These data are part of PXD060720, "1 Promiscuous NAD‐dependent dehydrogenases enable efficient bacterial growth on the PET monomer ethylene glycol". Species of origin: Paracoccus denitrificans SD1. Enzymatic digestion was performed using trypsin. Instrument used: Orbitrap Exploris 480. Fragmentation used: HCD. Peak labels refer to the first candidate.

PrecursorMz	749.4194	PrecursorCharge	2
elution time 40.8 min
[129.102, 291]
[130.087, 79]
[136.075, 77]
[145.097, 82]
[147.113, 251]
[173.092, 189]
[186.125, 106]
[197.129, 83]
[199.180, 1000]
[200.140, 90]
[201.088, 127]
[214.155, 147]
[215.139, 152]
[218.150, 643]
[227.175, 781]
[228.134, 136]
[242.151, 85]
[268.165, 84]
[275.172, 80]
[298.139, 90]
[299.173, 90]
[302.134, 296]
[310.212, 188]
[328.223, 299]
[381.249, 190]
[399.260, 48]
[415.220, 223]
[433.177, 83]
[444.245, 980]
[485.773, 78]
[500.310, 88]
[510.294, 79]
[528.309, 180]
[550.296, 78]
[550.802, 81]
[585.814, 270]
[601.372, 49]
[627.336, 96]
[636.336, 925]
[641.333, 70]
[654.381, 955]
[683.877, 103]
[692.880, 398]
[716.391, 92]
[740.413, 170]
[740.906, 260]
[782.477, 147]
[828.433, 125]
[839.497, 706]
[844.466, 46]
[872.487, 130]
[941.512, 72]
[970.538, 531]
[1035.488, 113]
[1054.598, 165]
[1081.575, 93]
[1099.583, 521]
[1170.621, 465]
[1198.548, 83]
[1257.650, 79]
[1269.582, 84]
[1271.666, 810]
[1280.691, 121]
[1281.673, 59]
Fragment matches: 129.10 [y1-H2O]; 130.09 [y1-NH3]; 145.10 [int. TA-CO]; 147.11 [y1]; 173.09 [int. TA]; 186.13 [int. GK]; 197.13 [int. LT-H2O]; 199.18 [a2]; 200.14 [y2-H2O]; 201.09 [int. AE]; 215.14 [int. LT]; 218.15 [y2]; 227.18 [b2]; 298.14 [int. PEA]; 302.13 [int. TAE]; 310.21 [b3-H2O]; 328.22 [b3]; 381.25 [b4-H2O]; 399.26 [b4]; 415.22 [int. LTAE]; 433.18 [int. TAEM]; 444.25 [y4]; 485.77 [y9²⁺]; 510.29 [b5-H2O]; 550.30 [y10²⁺]; 550.80 [y10²⁺ isotope]; 585.81 [y11²⁺]; 627.34 [y12-H2O²⁺]; 636.34 [y12²⁺]; 641.33 [b6-H2O]; 654.38 [y6]; 683.88 [y13-H2O²⁺]; 692.88 [y13²⁺]; 740.41 [p-H2O²⁺]; 740.91 [p-NH3²⁺]; 782.48 [y7]; 839.50 [y8]; 844.47 [b8]; 941.51 [b9]; 970.54 [y9]; 1054.60 [b10]; 1081.58 [y10-H2O]; 1099.58 [y10]; 1170.62 [y11]; 1271.67 [y12]; 1280.69 [b12]
Peptide: ILTAEMGKPLPEAK (confident, 99%)
Modified residues: none
Elemental formula: C67H116N16O20S
Mass error: -2.0 ppm
Intensity explained: 88%
Bond coverage: 12 of 13
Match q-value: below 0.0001
From protein: Succinate semialdehyde dehydrogenase (Pden_2257, A1B4A5)
Residues: 102-115
Neutral mass: 1496.824 Da